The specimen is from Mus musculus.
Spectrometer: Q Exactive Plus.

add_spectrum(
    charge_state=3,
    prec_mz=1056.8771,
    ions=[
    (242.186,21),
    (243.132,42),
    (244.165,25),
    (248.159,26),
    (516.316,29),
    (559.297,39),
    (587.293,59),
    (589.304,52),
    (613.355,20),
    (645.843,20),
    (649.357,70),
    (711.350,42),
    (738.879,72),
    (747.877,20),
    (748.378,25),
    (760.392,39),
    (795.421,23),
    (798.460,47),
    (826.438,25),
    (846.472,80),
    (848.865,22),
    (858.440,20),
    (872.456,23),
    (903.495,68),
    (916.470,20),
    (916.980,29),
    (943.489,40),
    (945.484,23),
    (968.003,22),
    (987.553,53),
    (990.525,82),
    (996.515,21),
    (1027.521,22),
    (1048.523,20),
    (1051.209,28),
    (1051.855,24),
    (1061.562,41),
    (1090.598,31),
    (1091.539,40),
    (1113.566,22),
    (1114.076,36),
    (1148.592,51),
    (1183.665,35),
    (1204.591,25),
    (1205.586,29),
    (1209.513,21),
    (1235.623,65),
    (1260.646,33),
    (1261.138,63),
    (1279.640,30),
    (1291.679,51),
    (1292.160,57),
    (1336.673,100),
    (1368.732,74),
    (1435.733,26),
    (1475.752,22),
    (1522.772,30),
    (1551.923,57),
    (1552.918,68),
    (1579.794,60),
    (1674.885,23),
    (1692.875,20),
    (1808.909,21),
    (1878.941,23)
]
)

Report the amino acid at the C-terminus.
Lysine [K].

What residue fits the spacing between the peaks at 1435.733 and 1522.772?
Observed 87.039, residue mass 87.032, matched to serine (S).

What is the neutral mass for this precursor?
Evaluating 3 × (m/z − 1.00728) gives 3167.609 Da.

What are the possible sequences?
EILKEC[Carbamidomethyl]VAPHIADIGSVTSSASGPPQYITK [99%]

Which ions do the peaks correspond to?
int. LK 242.186 | b2 243.132 | y2 248.159 | b10²⁺ 589.304 | b5 613.355 | b11²⁺ 645.843 | b13²⁺ 738.879 | b14²⁺ 795.421 | y7 846.472 | b16-H2O²⁺ 858.440 | b7 872.456 | y8 903.495 | b17²⁺ 916.980 | b8 943.489 | y9 990.525 | y20²⁺ 996.515 | p-NH3³⁺ 1051.209 | y10 1061.562 | y22²⁺ 1113.566 | y22²⁺ iso1 1114.076 | y11 1148.592 | y12 1235.623 | y13 1336.673 | y14 1435.733 | y15 1522.772 | y16 1579.794 | y17 1692.875 | y19 1878.941

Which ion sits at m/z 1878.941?
The m/z 1878.941 peak is y19, meaning the last 19 residues (ADIGSVTSSASGPPQYITK), charge 1+.

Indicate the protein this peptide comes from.
RRP12-like protein (Rrp12, Q6P5B0), residues 442 to 471.